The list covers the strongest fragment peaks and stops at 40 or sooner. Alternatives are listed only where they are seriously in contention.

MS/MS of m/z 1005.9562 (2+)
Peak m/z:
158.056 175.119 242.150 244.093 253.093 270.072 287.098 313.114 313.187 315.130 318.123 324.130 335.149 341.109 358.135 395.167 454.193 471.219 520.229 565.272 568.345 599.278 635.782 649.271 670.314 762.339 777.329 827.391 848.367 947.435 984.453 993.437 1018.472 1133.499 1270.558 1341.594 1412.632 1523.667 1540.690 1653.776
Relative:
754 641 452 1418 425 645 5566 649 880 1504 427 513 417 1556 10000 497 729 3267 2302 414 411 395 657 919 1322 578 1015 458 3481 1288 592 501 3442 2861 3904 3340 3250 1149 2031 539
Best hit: (carb)-NEAIQAAHDAVAQEGQC(cam)R
Estimated confidence: firm, 99%
Alternatives: none in contention
Mass error: +0.2 ppm
Explained intensity: 95%
Bond coverage: 16 of 17
Source protein: Ubiquitin carboxyl-terminal hydrolase isozyme L1 (UCHL1, P09936)
Taxon: Homo sapiens
Peak identities:
y1: 175.119
y2: 335.149
y4: 520.229
y5: 649.271
y6: 777.329
y7: 848.367
y8: 947.435
y9: 1018.472
y10: 1133.499
y11: 1270.558
y11²⁺: 635.782
y12: 1341.594
y13: 1412.632
y14: 1540.690
y15: 1653.776
y15²⁺: 827.391
b1: 158.056
b2: 287.098
b3: 358.135
b4: 471.219
b5: 599.278
b6: 670.314
b9: 993.437
y2-NH3: 318.123
y14-NH3: 1523.667
y14-NH3²⁺: 762.339
b2-NH3: 270.072
b3-NH3: 341.109
b4-NH3: 454.193
IQ internal: 242.150
HD internal: 253.093
AIQ internal: 313.187
QEG internal: 315.130
AHD internal: 324.130
AAHD internal: 395.167

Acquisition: organism=Homo sapiens. Recorded for this sample: clinical group: histologically normal; time: fetal; material: brain; extract: basic reversed-phase peptide fractionation; method: basic reversed-phase fractionation, LTQ Orbitrap Elite; fraction: 22. Digested with trypsin. Acquired with HCD fragmentation.